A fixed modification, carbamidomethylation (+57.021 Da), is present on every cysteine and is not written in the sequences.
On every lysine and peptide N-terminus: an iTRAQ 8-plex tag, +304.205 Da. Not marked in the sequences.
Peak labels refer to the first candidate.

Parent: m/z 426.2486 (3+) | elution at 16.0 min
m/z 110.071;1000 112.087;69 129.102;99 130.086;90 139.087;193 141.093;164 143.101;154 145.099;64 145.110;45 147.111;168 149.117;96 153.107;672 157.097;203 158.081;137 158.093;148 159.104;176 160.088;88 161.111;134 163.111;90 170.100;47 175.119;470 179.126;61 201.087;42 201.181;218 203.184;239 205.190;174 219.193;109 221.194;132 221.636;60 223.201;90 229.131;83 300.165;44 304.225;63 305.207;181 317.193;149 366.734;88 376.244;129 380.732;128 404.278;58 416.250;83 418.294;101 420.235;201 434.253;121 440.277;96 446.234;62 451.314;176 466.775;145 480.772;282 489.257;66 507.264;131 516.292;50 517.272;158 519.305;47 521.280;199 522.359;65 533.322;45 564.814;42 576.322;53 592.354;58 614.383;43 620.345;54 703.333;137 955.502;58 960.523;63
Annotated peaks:
112.087,immonium R-NH3
158.093,y1-NH3
175.119,y1
229.131,y2-NH3
300.165,y3-NH3
317.193,y3
380.732,b4++
416.250,b5++
418.294,b1
446.234,y4
480.772,b6++
516.292,b7++
517.272,y5
614.383,b3-NH3
703.333,y7
960.523,b6
First choice: LRGEAEAAR
Estimated confidence: high
Elemental formula: C46[13C]7H93N18[15N]O17; Theoretical neutral mass: 1275.7202 Da; Explained intensity: 23%; Bonds covered: 7 of 8; Observed mass: 1275.724 Da; Residues the ladder does not order: G3-E4

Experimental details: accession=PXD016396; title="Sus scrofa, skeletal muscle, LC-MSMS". The sample analysed here came from Sus scrofa domesticus. Sample details: run type: fraction series; strain: Duroc x Landrace x Large White crossbred; material: longissimus dorsi skeletal muscle; multiplexed diets: control (1.31% lysine), lysine deficiency (0.83% lysine), lysine rescue, pooled reference; fraction: 8. The digesting enzyme was trypsin. Fragment spectra were generated by HCD and measured on Orbitrap Fusion.